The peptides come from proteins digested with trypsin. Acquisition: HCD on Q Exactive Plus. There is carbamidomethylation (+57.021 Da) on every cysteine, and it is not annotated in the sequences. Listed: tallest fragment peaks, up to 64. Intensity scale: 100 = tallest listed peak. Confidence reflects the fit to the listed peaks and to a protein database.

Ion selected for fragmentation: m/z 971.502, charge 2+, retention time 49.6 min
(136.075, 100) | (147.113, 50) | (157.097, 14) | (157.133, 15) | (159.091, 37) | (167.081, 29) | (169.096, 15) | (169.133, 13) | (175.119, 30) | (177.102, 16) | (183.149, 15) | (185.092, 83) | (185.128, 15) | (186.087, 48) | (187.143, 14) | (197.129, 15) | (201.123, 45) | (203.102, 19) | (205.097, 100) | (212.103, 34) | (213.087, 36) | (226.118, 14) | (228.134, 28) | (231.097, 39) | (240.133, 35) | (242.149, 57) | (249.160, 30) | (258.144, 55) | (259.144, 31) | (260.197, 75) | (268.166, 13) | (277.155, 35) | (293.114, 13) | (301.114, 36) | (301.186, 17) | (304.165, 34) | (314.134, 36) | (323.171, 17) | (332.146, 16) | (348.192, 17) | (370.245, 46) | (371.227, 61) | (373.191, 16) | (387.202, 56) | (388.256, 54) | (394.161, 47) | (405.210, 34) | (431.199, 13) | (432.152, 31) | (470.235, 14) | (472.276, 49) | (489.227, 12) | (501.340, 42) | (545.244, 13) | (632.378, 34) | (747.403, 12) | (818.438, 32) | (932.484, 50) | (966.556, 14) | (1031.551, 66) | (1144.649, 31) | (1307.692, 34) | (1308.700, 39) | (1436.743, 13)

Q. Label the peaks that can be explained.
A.
mz,ion
147.113,y1 +K
260.197,y2 +I
388.256,y3 +Q
501.340,y4 +I
632.378,y5 +M
747.403,y6 +D
818.438,y7 +A
932.484,y8 +N
1031.551,y9 +V
1144.649,y10 +L
1307.692,y11 +Y
1436.743,y12 +E
205.097,b2 +FG
304.165,b3 +V
405.210,b4 +T
370.245,y3-H2O
371.227,y3-NH3
387.202,b4-H2O
177.102,a2
157.097,int. GV
185.092,int. TT-H2O
186.087,int. NA
201.123,int. VT
203.102,int. TT
213.087,int. TE-H2O
231.097,int. TE
240.133,int. GVT-H2O
242.149,int. IQ
249.160,int. YL-CO
258.144,int. GVT
277.155,int. YL
293.114,int. EY
301.114,int. NAD
314.134,int. TTE-H2O
332.146,int. TTE
373.191,int. MIQ
394.161,int. TEY
432.152,int. NADM
136.075,imm. Y
1308.700,y11 iso1

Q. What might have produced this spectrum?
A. FGVTTEYLVNADMIQIK
Match confidence: high